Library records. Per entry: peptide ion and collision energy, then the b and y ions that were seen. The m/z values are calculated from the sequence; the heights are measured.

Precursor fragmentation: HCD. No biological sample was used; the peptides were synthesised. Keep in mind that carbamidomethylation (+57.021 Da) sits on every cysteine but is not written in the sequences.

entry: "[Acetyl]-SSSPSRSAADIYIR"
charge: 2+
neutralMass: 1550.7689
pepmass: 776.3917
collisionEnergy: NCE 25
mz_array: [175.119,288.203,304.114,451.266,494.720,551.262,564.350,624.838,632.794,644.300,668.354,679.377,711.870,731.332,750.414,821.452,873.406,908.484,988.433,1101.517,1264.580,1377.664]
intensity_array: [260,20,10,30,20,20,999,40,20,40,30,20,20,10,30,30,10,70,619,80,50,70]
assignment: ["y1","y2","b3","y3","b10++","b11++","y4","y11++","b12++","b6","y12++","y5","y13++","b7","y6","y7","b9","y8","b10","b11","b12","b13"]

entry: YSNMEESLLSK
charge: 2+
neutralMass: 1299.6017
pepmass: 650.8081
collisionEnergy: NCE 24
mz_array: [147.113,234.145,251.103,347.229,365.146,460.313,468.739,496.186,525.760,547.345,569.276,625.229,676.388,754.271,805.430,841.303,936.471,954.387,1050.514,1067.471,1137.546]
intensity_array: [100,440,639,240,470,100,50,130,300,280,90,100,529,40,999,10,509,30,829,50,430]
assignment: ["y1","y2","b2","y3","b3","y4","y8++","b4","y9++","y5","y10++","b5","y6","b6","y7","b7","y8","b8","y9","b9","y10"]

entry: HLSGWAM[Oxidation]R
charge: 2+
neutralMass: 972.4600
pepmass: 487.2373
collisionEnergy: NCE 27
mz_array: [175.119,251.150,338.182,636.292,723.324,836.408]
intensity_array: [51,845,51,102,999,359]
assignment: ["y1","b2","b3","y5","y6","y7"]

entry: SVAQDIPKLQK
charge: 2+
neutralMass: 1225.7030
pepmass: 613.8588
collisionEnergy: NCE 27
mz_array: [147.113,187.108,258.145,275.171,386.203,388.255,476.777,485.290,501.230,516.350,520.809,570.343,613.403,726.487,839.462,841.514,952.546,969.573,1040.610,1080.605]
intensity_array: [100,380,180,110,50,70,110,190,150,30,999,60,809,270,10,509,160,200,470,70]
assignment: ["y1","b2","b3","y2","b4","y3","b9++","y8++","b5","y4","y9++","y10++","y5","y6","b8","y7","b9","y8","y9","b10"]

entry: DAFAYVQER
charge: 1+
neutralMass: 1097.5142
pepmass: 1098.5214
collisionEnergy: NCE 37
mz_array: [175.119,187.071,304.162,334.140,405.177,432.220,531.289,568.240,667.309,694.352,765.389,912.457,983.495]
intensity_array: [410,110,80,999,819,70,70,160,30,50,40,20,380]
assignment: ["y1","b2","y2","b3","b4","y3","y4","b5","b6","y5","y6","y7","y8"]

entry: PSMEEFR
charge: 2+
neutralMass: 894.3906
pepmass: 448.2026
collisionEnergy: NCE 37
mz_array: [175.119,185.092,322.187,451.230,580.273,711.313,798.345]
intensity_array: [270,170,470,160,160,340,999]
assignment: ["y1","b2","y2","y3","y4","y5","y6"]

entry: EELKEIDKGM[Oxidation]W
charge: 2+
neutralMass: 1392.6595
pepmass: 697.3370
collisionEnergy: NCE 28
mz_array: [205.097,259.092,352.133,372.177,409.154,493.264,500.271,511.752,521.774,537.249,568.294,595.292,629.314,632.816,652.276,742.398,765.360,857.425,894.403,985.520,1022.498,1042.542,1135.582,1189.577]
intensity_array: [160,849,170,250,150,30,100,410,40,320,919,579,330,180,529,220,609,190,999,180,460,120,180,50]
assignment: ["y1","b2","y2","b3","y3","b8++","b4","y8++","b9++","y4","y9++","b10++","b5","y10++","y5","b6","y6","b7","y7","b8","y8","b9","y9","b10"]

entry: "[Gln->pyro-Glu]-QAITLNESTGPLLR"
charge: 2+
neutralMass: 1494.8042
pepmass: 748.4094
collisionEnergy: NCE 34
mz_array: [175.119,183.076,288.203,296.160,397.208,401.287,498.340,555.361,656.409,743.441,753.378,872.484,986.527,1099.611,1200.658]
intensity_array: [250,20,80,170,579,20,200,340,290,639,110,380,999,220,80]
assignment: ["y1","b2","y2","b3","b4","y3","y4","y5","y6","y7","b7","y8","y9","y10","y11"]

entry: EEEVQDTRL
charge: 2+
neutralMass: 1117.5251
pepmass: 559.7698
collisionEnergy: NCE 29
mz_array: [259.092,316.672,388.135,389.251,504.278,632.336,731.405,860.447]
intensity_array: [110,60,160,300,480,999,430,450]
assignment: ["b2","y5++","b3","y3","y4","y5","y6","y7"]

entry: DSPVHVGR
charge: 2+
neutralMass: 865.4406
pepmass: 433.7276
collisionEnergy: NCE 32
mz_array: [175.119,203.066,232.140,234.638,284.172,300.119,331.209,332.698,376.214,468.268,536.246,567.336,664.389]
intensity_array: [170,80,160,420,120,30,310,450,130,999,20,390,490]
assignment: ["y1","b2","y2","y4++","y5++","b3","y3","y6++","y7++","y4","b5","y5","y6"]

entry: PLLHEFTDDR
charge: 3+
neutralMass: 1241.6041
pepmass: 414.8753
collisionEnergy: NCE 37
mz_array: [175.119,211.144,231.147,290.146,295.668,324.228,405.173,460.199,461.287,477.240,506.221,590.330,653.289,782.332,919.390]
intensity_array: [589,190,100,999,40,60,130,130,90,20,210,40,370,330,90]
assignment: ["y1","b2","b4++","y2","b5++","b3","y3","y7++","b4","b8++","y4","b5","y5","y6","y7"]

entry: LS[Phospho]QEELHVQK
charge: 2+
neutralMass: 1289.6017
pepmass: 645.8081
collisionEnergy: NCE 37
mz_array: [147.113,275.171,281.090,312.695,374.240,441.738,511.299,624.383,753.425,882.468,1010.527]
intensity_array: [490,480,50,20,589,20,999,549,529,480,30]
assignment: ["y1","y2","b2","y5++","y3","y7++","y4","y5","y6","y7","y8"]

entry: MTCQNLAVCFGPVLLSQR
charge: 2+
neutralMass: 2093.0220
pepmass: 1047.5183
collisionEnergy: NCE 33
mz_array: [175.119,303.178,390.210,393.126,503.294,521.185,616.378,635.228,748.312,812.499,819.349,851.459,869.520,1016.589,1176.619,1275.688,1346.725,1459.809,1573.852]
intensity_array: [190,40,290,50,220,60,170,70,160,210,50,110,420,320,999,739,769,130,120]
assignment: ["y1","y2","y3","b3","y4","b4","y5","b5","b6","y7","b7","y15++","y8","y9","y10","y11","y12","y13","y14"]